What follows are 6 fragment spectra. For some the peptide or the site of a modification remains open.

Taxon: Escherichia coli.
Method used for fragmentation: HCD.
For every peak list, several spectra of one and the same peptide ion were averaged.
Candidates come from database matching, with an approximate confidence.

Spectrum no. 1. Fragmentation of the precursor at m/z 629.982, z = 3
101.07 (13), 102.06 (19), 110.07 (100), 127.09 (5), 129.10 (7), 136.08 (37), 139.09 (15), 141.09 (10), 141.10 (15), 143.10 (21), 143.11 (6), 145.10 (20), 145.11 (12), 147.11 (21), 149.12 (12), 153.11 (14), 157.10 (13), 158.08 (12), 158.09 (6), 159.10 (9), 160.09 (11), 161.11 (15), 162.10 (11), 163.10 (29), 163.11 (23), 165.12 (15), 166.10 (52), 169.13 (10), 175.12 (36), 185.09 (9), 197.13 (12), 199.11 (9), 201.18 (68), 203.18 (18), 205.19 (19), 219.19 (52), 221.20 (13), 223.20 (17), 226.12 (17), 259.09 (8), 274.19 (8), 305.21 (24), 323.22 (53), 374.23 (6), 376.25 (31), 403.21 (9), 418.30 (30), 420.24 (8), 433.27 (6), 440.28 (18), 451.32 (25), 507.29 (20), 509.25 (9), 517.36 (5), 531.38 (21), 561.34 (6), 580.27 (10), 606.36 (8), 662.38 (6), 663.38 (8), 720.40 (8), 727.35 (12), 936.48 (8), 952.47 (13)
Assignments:
101.07 → immonium Q
102.06 → immonium E
136.08 → immonium Y
158.09 → y1-NH3
175.12 → y1
305.21 → cleaved tag
376.25 → b1
507.29 → b2
509.25 → y4
580.27 → y5
606.36 → b3
663.38 → b4
720.40 → b5
727.35 → y6
936.48 → b7
952.47 → y8
Sequences that fit:
* (+304.21)-AMVGGSEPQFAGYNR	0.99

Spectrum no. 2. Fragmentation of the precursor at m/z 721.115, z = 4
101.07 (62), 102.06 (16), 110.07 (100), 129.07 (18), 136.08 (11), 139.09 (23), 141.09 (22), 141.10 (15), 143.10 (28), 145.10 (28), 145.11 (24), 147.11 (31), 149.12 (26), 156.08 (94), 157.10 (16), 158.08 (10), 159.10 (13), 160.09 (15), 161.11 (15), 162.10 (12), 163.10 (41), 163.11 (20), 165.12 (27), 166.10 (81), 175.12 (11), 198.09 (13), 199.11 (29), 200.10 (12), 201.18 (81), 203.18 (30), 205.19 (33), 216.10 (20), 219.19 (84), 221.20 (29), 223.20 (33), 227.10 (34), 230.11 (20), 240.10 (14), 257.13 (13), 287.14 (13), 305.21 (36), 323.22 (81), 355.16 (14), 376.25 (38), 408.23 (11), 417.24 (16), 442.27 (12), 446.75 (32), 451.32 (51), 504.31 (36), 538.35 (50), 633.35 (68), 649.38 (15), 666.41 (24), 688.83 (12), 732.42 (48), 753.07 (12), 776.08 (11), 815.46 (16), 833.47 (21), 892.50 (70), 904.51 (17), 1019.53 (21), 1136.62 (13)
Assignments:
101.07 → immonium Q
102.06 → immonium E
198.09 → int. ASG-H2O
216.10 → int. ASG
230.11 → int. AAS
257.13 → int. GAQ
287.14 → int. AASG
305.21 → cleaved tag
355.16 → int. QPE
376.25 → b1
446.75 → y5++
451.32 → y1
504.31 → b2
538.35 → y2
633.35 → b3
649.38 → y3-NH3
666.41 → y3
732.42 → b4
815.46 → b5-H2O
833.47 → b5
892.50 → y5
904.51 → b6
1019.53 → b7
Sequences that fit:
* (+304.21)-AQEVTADNN(+0.98)QQAASGAQPEQSK(+304.21)	0.55
* (+304.21)-AQEVTADN(+0.98)NQQAASGAQPEQSK(+304.21)	0.45

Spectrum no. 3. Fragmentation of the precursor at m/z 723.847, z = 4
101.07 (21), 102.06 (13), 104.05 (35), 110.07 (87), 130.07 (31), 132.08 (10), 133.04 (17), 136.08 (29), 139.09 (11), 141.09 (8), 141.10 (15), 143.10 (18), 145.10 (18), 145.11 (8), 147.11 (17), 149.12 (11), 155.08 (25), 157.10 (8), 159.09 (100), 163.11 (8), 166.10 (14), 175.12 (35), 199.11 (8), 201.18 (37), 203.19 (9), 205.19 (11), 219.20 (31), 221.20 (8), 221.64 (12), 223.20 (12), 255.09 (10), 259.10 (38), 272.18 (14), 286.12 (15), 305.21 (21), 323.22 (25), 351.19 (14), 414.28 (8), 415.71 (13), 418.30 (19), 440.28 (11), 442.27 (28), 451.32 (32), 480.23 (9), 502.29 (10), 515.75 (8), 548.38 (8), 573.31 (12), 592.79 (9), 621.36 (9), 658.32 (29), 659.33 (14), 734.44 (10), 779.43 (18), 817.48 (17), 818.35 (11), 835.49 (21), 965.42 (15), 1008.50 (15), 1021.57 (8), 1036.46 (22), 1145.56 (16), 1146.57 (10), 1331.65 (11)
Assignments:
101.07 → immonium Q
102.06 → immonium E
104.05 → immonium M
110.07 → immonium H
159.09 → immonium W
175.12 → y1
221.64 → b1++
286.12 → int. PGM
305.21 → cleaved tag
351.19 → b3++
414.28 → a1
415.71 → b4++
442.27 → b1
480.23 → b5++
515.75 → b6++
573.31 → b2
592.79 → b8++
658.32 → b9++
779.43 → y6
1008.50 → y8
1145.56 → y9
1146.57 → y9 isotope
1331.65 → y10
Sequences that fit:
* (+304.21)-HMQEEAPGMVFWHNDGWTIFR	0.99

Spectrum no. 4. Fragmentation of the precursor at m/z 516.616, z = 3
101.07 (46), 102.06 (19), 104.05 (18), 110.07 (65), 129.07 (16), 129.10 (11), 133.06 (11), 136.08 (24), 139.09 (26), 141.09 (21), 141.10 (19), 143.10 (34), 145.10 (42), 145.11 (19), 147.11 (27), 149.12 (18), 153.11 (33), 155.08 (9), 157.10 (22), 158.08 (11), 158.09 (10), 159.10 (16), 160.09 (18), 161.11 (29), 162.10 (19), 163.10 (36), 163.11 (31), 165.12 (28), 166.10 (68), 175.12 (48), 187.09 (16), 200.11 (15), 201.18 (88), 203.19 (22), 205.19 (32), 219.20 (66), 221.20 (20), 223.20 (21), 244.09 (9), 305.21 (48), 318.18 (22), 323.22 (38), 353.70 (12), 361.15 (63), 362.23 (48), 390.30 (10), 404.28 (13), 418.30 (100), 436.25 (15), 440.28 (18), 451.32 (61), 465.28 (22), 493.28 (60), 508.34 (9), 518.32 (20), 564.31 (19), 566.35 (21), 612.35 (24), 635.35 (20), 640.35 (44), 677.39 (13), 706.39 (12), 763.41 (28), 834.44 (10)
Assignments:
101.07 → immonium Q
104.05 → immonium M
305.21 → cleaved tag
362.23 → b1
451.32 → y1
465.28 → a2
493.28 → b2
566.35 → y2
612.35 → a3
640.35 → b3
677.39 → y3-NH3
Sequences that fit:
* (+304.21)-GMFVDQDK(+304.21)	0.99

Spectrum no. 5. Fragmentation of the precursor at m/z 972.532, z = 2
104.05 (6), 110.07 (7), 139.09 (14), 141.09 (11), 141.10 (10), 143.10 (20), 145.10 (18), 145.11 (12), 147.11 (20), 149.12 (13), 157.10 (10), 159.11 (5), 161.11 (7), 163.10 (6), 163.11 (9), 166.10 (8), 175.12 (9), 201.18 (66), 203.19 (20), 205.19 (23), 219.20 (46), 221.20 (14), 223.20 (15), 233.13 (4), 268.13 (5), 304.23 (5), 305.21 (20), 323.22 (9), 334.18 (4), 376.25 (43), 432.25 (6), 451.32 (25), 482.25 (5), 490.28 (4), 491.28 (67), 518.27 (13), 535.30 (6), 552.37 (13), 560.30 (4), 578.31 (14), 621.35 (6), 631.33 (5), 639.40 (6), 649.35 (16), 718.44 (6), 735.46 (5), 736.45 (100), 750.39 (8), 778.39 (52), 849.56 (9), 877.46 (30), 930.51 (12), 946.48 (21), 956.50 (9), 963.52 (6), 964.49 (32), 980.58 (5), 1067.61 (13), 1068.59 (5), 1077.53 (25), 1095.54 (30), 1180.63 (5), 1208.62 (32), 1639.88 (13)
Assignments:
104.05 → immonium M
305.21 → cleaved tag
376.25 → b1
451.32 → y1
491.28 → b2
552.37 → y2
560.30 → b3-H2O
578.31 → b3
621.35 → a4
631.33 → b4-H2O
639.40 → y3
649.35 → b4
718.44 → y4-H2O
736.45 → y4
750.39 → a5
778.39 → b5
877.46 → b6
946.48 → b7-H2O
963.52 → p-H2O++
964.49 → b7
980.58 → y6
1067.61 → y7
1077.53 → b8-H2O
1095.54 → b8
1180.63 → a9
1208.62 → b9
Sequences that fit:
* (+304.21)-ADSAEVSMIPSTK(+304.21)	0.99

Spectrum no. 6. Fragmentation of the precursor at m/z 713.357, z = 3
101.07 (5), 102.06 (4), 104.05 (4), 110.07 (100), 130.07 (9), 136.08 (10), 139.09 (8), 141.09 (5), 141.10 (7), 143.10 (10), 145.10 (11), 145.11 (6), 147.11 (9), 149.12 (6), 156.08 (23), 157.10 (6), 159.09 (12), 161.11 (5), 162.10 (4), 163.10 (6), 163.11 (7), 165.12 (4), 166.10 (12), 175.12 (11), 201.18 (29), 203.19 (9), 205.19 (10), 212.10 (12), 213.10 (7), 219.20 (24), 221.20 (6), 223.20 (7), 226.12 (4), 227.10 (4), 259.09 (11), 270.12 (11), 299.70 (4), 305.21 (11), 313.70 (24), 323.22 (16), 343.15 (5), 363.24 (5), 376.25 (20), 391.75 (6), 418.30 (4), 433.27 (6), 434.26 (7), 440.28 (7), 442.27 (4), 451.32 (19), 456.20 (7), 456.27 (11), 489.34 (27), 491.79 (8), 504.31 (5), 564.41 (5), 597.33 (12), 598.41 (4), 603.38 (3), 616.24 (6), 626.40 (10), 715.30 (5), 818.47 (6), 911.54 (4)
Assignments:
102.06 → immonium E
104.05 → immonium M
110.07 → immonium H
156.08 → y1
157.10 → int. VG
159.09 → immonium W
212.10 → int. PN
213.10 → y2
270.12 → y3
305.21 → cleaved tag
313.70 → b3++
343.15 → int. PNM
363.24 → b4++
376.25 → b1
391.75 → b5++
456.20 → y4
456.27 → b6++
489.34 → b2
491.79 → b7++
597.33 → b9++
598.41 → a3
616.24 → y5
626.40 → b3
715.30 → y6
911.54 → b6
Sequences that fit:
* (+304.21)-ALHVGEAPNMVVC(+57.02)WGGH	0.99